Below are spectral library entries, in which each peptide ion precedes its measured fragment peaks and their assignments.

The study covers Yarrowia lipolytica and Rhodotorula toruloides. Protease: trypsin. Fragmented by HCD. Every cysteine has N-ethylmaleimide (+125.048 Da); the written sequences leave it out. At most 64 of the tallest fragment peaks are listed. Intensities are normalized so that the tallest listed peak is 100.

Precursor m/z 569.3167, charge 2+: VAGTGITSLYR
(110.07,6%)
(120.08,5%)
(129.10,9%)
(143.12,25%) a2
(147.11,11%)
(171.11,21%) b2
(175.12,18%) y1
(178.32,11%)
(185.16,39%)
(200.14,5%) a3
(213.16,15%)
(215.14,6%)
(218.15,6%)
(228.13,14%) b3
(257.16,6%)
(258.15,6%)
(270.16,5%)
(285.16,30%)
(286.14,6%)
(288.20,9%)
(296.20,8%)
(338.18,7%) y2
(353.22,10%)
(370.20,6%)
(370.25,19%)
(398.24,8%)
(402.25,23%)
(412.75,14%)
(426.76,14%)
(455.27,54%)
(467.26,6%)
(467.73,6%)
(470.26,11%)
(475.26,7%) y9-H2O^2
(510.78,7%) y10-H2O^2
(511.81,21%)
(538.30,6%) y4
(539.31,52%)
(559.83,14%)
(560.32,19%) p-H2O^2
(588.79,7%)
(594.84,5%)
(625.84,28%)
(630.28,7%)
(638.33,5%)
(639.35,26%) y5
(652.39,35%)
(690.36,10%)
(717.43,6%)
(727.44,6%)
(735.42,7%)
(739.43,100%)
(746.90,48%)
(752.43,8%) y6
(795.36,6%)
(803.44,10%)
(809.46,28%) y7
(824.50,14%)
(849.46,7%)
(852.51,24%)
(909.53,81%)
(949.52,7%) y9-H2O
(967.53,40%) y9
(1038.58,14%) y10
Probability: 99%